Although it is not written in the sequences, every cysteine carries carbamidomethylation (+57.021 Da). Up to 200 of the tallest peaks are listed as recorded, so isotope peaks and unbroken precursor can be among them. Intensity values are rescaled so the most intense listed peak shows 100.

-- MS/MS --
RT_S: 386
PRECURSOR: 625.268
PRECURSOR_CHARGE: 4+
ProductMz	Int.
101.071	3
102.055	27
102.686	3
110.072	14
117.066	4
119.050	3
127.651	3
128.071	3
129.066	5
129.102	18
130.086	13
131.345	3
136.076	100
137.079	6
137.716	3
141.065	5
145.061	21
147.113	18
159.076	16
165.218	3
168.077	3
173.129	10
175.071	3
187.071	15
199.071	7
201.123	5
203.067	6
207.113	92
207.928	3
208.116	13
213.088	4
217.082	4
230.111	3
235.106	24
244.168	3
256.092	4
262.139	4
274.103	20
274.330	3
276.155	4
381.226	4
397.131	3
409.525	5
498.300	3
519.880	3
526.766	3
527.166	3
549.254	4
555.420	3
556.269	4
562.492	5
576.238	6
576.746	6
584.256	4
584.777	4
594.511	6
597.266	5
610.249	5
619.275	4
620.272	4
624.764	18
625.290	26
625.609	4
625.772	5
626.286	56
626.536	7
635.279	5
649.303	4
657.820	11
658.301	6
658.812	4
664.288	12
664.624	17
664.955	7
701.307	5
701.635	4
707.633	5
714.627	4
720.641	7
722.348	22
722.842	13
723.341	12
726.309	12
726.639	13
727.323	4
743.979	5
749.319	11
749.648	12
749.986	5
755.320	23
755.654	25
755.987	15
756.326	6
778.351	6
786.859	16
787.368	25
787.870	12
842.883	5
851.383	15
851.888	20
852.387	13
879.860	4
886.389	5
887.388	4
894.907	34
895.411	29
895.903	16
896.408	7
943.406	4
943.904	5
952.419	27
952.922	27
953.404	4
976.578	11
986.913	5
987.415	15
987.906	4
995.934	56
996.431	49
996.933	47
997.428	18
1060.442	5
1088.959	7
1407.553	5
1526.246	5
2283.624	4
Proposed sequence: AYSGESDSEEEQERGGPEREEK - 0.99
Species: Homo sapiens
Order not shown by the fragments: A1-Y2, Q12-E20
Peak labels:
101.071 immonium Q
102.055 immonium E
117.066 SG-CO internal
129.102 y1-H2O
130.086 y1-NH3
136.076 immonium Y
137.079 immonium Y M+1
145.061 SG internal
147.113 y1
159.076 GE-CO internal
175.071 SD-CO internal
187.071 GE internal
199.071 ES-H2O internal
203.067 SD internal
207.113 a2
208.116 a2 M+1
217.082 ES internal
235.106 b2
256.092 SGE-H2O internal
274.103 SGE internal
276.155 y2
584.777 y10-H2O++
635.279 y16+++
649.303 y11-NH3++
657.820 y11++
664.288 y17+++
664.624 y17+++ M+1
664.955 y17+++ M+2
722.348 y12++
726.309 y19+++
726.639 y19+++ M+1
755.320 y20+++
755.654 y20+++ M+1
755.987 y20+++ M+2
756.326 y20+++ M+3
778.351 y13-NH3++
786.859 y13++
787.368 y13++ M+1
787.870 y13++ M+2
842.883 y14-NH3++
851.383 y14++
851.888 y14++ M+1
852.387 y14++ M+2
886.389 y15-NH3++
894.907 y15++
895.411 y15++ M+1
943.406 y16-H2O++
943.904 y16-H2O++ M+1
952.419 y16++
952.922 y16++ M+1
986.913 y17-H2O++
987.415 y17-NH3++
995.934 y17++
996.431 y17++ M+1
996.933 y17++ M+2
997.428 y17++ M+3
1060.442 y18++
1088.959 y19++

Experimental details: Organism of origin: Homo sapiens. The sample: method: Q Exactive, LC-MS/MS. Fragmented using HCD.